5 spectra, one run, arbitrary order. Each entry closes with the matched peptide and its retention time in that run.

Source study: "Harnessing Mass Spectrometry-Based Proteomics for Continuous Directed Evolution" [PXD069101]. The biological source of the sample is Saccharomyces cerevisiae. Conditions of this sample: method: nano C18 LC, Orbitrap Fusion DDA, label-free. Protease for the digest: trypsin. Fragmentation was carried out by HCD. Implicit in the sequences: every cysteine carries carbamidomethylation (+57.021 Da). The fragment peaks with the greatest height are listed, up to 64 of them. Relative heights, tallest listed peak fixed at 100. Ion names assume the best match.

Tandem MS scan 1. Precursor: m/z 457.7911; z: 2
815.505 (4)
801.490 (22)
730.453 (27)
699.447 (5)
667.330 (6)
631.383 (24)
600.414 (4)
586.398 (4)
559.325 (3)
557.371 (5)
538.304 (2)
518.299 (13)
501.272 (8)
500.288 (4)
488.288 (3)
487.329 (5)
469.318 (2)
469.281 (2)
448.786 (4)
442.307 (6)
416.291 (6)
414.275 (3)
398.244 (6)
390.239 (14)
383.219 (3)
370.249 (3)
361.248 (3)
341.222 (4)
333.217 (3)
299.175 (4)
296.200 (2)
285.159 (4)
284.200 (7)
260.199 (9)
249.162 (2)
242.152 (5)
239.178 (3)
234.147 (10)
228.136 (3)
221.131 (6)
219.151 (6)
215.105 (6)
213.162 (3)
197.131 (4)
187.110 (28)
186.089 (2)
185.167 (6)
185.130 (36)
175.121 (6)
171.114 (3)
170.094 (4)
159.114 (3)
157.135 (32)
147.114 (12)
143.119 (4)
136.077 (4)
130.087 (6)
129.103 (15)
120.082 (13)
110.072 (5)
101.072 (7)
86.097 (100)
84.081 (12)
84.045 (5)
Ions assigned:
Imm-Q-NH3 84.045
Imm-K-NH3 84.081
Imm-L/I 86.097
Imm-Q 101.072
y1-H2O 129.103
y1-NH3 130.087
internal AV-CO 143.119
y1 147.114
a2 157.135
internal AV 171.114
b2 185.130
internal VL-CO 185.167
internal QG 186.089
y4-NH3^2+ 187.110
internal VL 213.162
y2 234.147
internal LQ 242.152
b3 284.200
internal QGV 285.159
internal LQG 299.175
y3 333.217
internal VLQ 341.222
y4 390.239
internal VLQG 398.244
p-H2O^2+ 448.786
y5-H2O 500.288
y5-NH3 501.272
y5 518.299
y6 631.383
y7 730.453
y8 801.490
Putative IDs:
* IAVLQGVSK [secure, 99%]
Elution time: 12.9 minutes

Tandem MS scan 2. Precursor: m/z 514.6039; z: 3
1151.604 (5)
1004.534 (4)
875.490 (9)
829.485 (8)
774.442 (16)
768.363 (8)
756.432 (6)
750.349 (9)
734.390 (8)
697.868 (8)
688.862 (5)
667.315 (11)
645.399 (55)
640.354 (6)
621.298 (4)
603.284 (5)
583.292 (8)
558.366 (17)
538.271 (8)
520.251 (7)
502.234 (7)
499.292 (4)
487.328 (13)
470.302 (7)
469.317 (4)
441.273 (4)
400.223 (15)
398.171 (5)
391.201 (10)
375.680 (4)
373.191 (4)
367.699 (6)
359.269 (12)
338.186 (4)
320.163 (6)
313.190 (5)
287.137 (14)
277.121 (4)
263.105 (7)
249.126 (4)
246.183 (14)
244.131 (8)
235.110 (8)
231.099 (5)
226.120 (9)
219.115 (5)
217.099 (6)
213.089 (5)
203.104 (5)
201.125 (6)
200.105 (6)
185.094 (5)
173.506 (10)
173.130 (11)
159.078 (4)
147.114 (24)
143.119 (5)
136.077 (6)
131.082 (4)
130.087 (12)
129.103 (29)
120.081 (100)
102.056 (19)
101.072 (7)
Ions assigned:
Imm-Q 101.072
Imm-E 102.056
Imm-F 120.081
y1-H2O 129.103
y1-NH3 130.087
internal SA-CO 131.082
y1 147.114
internal SA 159.078
internal AQ 200.105
internal ET-CO 203.104
internal ET-H2O 213.089
internal ET 231.099
a2 235.110
internal DK 244.131
y2 246.183
internal FE-CO 249.126
b2 263.105
internal FE 277.121
internal SAQ 287.137
internal AQL 313.190
y3 359.269
b3-H2O 373.191
b6-H2O^2+ 375.680
b3 391.201
internal SAQL 400.223
y4-H2O 469.317
y4-NH3 470.302
y4 487.328
b4 538.271
y5 558.366
y11^2+ 640.354
y6 645.399
b5 667.315
y12-H2O^2+ 688.862
y12^2+ 697.868
b6-H2O 750.349
y7-H2O 756.432
b6 768.363
y7 774.442
y8 875.490
y9 1004.534
y10 1151.604
Putative IDs:
* FDKFETESAQLVK [secure, 99%]
Elution time: 15.4 minutes

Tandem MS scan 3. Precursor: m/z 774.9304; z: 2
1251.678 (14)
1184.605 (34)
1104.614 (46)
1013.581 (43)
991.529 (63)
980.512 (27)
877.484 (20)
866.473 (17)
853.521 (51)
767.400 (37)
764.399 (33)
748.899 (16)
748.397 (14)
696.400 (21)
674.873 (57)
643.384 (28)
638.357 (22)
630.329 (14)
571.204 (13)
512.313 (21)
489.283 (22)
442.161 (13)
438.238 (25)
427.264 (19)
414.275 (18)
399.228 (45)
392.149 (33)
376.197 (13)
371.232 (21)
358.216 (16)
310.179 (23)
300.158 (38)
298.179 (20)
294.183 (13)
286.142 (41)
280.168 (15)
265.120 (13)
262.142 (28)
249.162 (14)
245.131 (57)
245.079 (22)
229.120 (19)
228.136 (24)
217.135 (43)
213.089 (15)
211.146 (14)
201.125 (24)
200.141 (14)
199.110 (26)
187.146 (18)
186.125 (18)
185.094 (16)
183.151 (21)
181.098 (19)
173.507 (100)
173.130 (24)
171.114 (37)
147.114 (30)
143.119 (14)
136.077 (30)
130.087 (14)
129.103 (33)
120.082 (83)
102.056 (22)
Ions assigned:
Imm-F 120.082
y1-H2O 129.103
y1-NH3 130.087
y1 147.114
a2 173.130
b2 201.125
y2 262.142
b3-H2O 280.168
b3 298.179
internal PFI 358.216
y11^2+ 674.873
y6 764.399
y7 877.484
y8 991.529
y9 1104.614
y10 1251.678
Putative IDs:
* ISPFININQFIDK [secure, 99%]
Elution time: 27.9 minutes

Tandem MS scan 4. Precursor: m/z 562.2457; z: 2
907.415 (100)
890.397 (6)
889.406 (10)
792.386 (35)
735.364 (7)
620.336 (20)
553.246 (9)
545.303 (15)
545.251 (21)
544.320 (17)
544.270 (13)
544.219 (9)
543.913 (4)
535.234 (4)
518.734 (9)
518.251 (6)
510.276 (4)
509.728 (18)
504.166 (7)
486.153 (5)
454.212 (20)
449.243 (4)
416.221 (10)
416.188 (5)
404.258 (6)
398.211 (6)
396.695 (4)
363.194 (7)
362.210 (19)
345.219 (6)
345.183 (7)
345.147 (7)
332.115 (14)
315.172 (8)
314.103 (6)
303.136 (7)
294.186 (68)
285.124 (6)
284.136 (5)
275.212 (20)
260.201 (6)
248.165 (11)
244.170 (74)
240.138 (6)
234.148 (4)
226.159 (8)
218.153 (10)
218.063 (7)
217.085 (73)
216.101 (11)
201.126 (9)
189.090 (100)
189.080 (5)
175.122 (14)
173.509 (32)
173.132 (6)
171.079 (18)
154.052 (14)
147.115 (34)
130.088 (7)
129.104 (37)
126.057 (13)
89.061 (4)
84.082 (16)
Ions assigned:
Imm-K-NH3 84.082
y1-H2O 129.104
y1-NH3 130.088
y1 147.115
a2 189.090
b2 217.085
y2 275.212
b3-H2O 314.103
b3 332.115
y7^2+ 396.695
y3 404.258
y8^2+ 454.212
b5-H2O 486.153
b5 504.166
y9-H2O^2+ 509.728
y9^2+ 518.734
p-H2O^2+ 553.246
y5 620.336
y6 735.364
y7 792.386
y8-H2O 889.406
y8 907.415
Putative IDs:
* SEDGDSEEKK [secure, 99%]
Elution time: 5.7 minutes

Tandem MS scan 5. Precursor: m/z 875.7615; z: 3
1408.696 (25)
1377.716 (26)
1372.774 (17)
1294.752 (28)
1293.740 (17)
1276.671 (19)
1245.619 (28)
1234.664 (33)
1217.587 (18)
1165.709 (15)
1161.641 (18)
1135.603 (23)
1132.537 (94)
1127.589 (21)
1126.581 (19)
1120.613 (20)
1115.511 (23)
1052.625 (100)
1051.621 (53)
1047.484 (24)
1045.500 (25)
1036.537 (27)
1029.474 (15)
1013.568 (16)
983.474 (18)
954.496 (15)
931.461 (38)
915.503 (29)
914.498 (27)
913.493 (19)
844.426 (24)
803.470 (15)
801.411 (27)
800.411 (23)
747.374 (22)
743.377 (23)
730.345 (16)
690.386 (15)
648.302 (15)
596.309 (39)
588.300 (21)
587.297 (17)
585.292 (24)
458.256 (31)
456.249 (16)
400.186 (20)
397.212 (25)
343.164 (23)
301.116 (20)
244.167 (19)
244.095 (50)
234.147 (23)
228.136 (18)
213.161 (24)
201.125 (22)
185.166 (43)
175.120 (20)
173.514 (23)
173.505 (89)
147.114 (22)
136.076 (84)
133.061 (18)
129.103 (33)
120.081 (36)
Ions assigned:
Imm-F 120.081
a2 129.103
Imm-Y 136.076
y1 147.114
y2 234.147
internal GDQ 301.116
internal DQV 343.164
y3 397.212
internal VGDQ 400.186
y5 596.309
b6 648.302
b7-NH3 730.345
y6 743.377
b7 747.374
y7 844.426
y8 931.461
b10-H2O 1029.474
y9 1045.500
b10 1047.484
y10-NH3 1115.511
y10 1132.537
b12 1217.587
y11 1245.619
y12 1408.696
Putative IDs:
* GVTNFEVGDQVAYISNSTFAQYSK [secure, 99%]
Likely co-fragmented peptide: DQETDFVLNVEPWR (2+), giving y1 175.120, b2 244.095, y3 458.256, y4 587.297, y6 800.411, y7 913.493
Elution time: 26.7 minutes